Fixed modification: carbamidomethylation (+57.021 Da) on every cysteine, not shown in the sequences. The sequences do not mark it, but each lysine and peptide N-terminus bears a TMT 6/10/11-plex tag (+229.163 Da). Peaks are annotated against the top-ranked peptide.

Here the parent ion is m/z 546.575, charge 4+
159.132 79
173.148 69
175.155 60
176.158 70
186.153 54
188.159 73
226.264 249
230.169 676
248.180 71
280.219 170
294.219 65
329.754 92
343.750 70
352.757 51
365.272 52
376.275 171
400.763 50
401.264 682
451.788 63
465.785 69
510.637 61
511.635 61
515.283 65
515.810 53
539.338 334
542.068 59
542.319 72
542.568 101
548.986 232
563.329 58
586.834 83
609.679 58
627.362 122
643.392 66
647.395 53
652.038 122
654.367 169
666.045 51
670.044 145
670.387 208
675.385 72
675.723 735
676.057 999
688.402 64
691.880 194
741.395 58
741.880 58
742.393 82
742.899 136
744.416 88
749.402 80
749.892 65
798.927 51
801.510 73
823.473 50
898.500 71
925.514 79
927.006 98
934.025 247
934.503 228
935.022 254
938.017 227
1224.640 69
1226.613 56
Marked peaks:
m/z 376.28: y1
m/z 539.34: y2
m/z 654.37: y3
m/z 563.33: y5++
m/z 627.36: y6++
m/z 691.88: y7++
m/z 749.40: y8++
m/z 798.93: y9++
m/z 294.22: b1++
m/z 343.75: b2++
m/z 801.51: b3
m/z 401.26: b3++
m/z 465.79: b4++
m/z 586.83: b6++
m/z 510.64: b7+++
m/z 548.99: b8+++
m/z 542.07: p-H2O++++
m/z 542.32: p-NH3++++
m/z 230.17: tag ion
m/z 542.57: p-NH3++++ M+1
Suggested sequence: KVDEQNKDYK, 0.99
Elemental formula: C86[13C]16H167N19[15N]4O28 | Calculated monoisotopic mass: 2182.2769 Da | Intensity explained: 37%

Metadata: The sample is from Homo sapiens. Recorded for this sample: strain: SaOS-2; material: osteosarcoma cells; tmt mix: MST4 overexpression and empty vector control, three replicates each. The digest was prepared with trypsin. Setup: Orbitrap Fusion, HCD.